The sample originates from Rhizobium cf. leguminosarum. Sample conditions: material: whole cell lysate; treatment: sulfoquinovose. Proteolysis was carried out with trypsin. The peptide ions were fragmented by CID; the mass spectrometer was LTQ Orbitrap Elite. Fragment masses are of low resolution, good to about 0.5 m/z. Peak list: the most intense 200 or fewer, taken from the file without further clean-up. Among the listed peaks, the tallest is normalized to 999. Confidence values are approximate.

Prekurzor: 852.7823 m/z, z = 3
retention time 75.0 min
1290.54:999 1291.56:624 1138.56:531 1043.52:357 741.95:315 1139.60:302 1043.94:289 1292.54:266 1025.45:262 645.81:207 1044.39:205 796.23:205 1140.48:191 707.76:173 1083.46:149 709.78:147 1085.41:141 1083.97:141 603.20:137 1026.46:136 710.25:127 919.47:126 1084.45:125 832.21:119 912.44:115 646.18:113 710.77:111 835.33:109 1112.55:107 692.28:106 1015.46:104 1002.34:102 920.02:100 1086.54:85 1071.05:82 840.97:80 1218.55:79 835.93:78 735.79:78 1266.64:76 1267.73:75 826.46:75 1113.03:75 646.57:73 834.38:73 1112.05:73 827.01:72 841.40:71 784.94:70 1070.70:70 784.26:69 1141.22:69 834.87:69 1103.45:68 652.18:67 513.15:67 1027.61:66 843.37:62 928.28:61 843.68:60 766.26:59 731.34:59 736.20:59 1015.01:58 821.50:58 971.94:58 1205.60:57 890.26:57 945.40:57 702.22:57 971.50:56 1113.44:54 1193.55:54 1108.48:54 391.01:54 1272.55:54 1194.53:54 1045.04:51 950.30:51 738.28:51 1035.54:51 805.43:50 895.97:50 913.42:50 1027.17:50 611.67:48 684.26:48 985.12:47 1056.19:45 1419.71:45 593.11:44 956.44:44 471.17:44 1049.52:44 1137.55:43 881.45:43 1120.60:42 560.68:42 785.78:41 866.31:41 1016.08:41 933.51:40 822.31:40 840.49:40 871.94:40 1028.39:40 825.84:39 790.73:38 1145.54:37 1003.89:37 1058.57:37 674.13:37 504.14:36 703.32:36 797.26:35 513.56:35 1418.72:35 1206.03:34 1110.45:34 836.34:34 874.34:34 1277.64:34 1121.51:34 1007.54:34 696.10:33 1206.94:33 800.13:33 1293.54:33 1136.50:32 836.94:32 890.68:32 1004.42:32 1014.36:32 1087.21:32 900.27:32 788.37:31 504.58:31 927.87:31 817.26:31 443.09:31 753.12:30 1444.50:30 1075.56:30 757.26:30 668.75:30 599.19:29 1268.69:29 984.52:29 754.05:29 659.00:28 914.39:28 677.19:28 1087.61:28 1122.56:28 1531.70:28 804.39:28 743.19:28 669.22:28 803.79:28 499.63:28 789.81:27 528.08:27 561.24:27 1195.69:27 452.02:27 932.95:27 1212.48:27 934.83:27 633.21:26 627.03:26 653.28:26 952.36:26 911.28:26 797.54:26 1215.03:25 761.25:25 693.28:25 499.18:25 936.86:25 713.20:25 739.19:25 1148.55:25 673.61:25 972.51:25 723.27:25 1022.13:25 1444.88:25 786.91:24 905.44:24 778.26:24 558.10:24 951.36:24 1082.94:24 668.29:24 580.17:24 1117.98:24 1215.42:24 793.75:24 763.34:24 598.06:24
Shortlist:
1. GLYHGSSPLLLKPGSVEEVSDIMK	almost certain
Molecular formula: C114H186N28O36S
Monoisotopic mass: 2555.3305 Da
Precursor error: -2.1 ppm
Cleavages seen: 12 of 23
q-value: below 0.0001
Order taken from the database: G1-L2, S6-L9, P13-G14, V16-E18, V19-D21, I22-K24
Ions assigned: y(12) at 1290.54; y(12) isotope at 1291.56; b(11) at 1138.56; y(20)++ at 1043.52; y(21)+++ at 741.95; b(11) isotope at 1139.60; b(10) at 1025.45; y(12)++ at 645.81; y(22)+++ at 796.23; b(21)++ at 1083.46; y(13)++ at 709.78; b(10) isotope at 1026.46; y(17)-NH3++ or y(17)-H2O++ at 919.47; b(9) at 912.44; y(21)++ at 1112.55; y(6) at 692.28; y(19)++ at 1015.46; b(12) at 1266.64; b(12) isotope at 1267.73; b(9) isotope at 913.42; b(4) at 471.17; y(9) at 1049.52; y(13) at 1418.72; y(10) at 1136.50; y(14) at 1531.70; y(6) isotope at 693.28